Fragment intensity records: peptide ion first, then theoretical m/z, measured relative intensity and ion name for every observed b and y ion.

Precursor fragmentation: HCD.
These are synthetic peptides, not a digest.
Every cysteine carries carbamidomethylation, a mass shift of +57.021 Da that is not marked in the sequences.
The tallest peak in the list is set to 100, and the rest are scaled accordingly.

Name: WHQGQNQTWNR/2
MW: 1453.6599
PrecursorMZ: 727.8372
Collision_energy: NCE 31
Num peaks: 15
175.119 8 y1
289.162 5 y2
324.146 86 b2
452.204 20 b3
475.241 7 y3
576.289 8 y4
634.798 61 y10 2+
637.284 2 b5
704.347 6 y5
751.327 1 b6
818.390 9 y6
946.449 6 y7
1003.470 62 y8
1131.529 100 y9
1268.588 2 y10

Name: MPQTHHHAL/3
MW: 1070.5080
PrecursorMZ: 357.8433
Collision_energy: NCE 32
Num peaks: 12
132.102 43 y1
203.139 26 y2
307.662 9 y5 2+
340.198 100 y3
357.159 13 b3
422.215 4 y7 2+
470.741 23 y8 2+
477.257 57 y4
614.316 18 y5
715.363 32 y6
732.325 5 b6
843.422 11 y7

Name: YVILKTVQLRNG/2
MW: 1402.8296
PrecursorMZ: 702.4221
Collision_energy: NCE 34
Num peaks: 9
263.139 100 b2
376.223 39 b3
514.814 14 y9 2+
587.326 16 y5
686.394 22 y6
787.442 87 y7
915.537 57 y8
1028.621 52 y9
1141.705 27 y10

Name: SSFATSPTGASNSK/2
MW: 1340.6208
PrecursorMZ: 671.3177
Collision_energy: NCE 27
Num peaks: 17
147.113 5 y1
175.071 4 b2
234.145 4 y2
322.140 29 b3
381.193 4 y8 2+
393.177 17 b4
424.709 3 y9 2+
435.220 9 y4
494.225 10 b5
581.257 5 b6
584.286 10 y12 2+
664.326 7 y7
761.379 100 y8
848.411 64 y9
949.458 62 y10
1020.496 29 y11
1167.564 5 y12